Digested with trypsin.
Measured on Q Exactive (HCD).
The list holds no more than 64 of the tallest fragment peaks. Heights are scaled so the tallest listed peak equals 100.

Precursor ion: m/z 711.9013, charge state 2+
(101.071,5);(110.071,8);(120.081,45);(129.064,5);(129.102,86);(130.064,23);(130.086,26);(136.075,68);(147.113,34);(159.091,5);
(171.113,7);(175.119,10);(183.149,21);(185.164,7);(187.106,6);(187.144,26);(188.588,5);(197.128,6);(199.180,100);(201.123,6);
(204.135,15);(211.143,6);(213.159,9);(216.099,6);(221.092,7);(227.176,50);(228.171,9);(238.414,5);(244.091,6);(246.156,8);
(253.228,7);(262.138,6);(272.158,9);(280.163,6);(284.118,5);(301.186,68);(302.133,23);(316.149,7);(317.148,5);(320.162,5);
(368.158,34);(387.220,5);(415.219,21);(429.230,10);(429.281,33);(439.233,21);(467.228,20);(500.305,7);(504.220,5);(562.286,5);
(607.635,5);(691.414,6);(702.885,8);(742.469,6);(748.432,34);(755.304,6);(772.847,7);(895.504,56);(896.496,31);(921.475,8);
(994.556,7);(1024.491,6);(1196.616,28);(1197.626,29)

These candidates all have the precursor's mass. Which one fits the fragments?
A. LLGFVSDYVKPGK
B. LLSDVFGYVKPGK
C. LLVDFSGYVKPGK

Candidate B.

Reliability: very strong
Peaks accounted for: 120.081 [F immonium]; 129.102 [y1-H2O]; 130.086 [y1-NH3]; 136.075 [Y immonium]; 147.113 [y1]; 187.106 [y2-NH3]; 199.180 [a2]; 201.123 [LS internal]; 204.135 [y2]; 221.092 [GY internal]; 227.176 [b2]; 228.171 [VK internal]; 301.186 [y3]; 302.133 [SDV internal]; 316.149 [LSD internal]; 320.162 [GYV internal]; 368.158 [FGY internal]; 415.219 [LSDV internal]; 429.230 [b4]; 429.281 [y4]; 467.228 [VFGY internal]; 691.414 [y6]; 702.885 [prec-H2O 2+]; 748.432 [y7]; 895.504 [y8]; 994.556 [y9]; 1196.616 [y11]; 1197.626 [y11 M+1]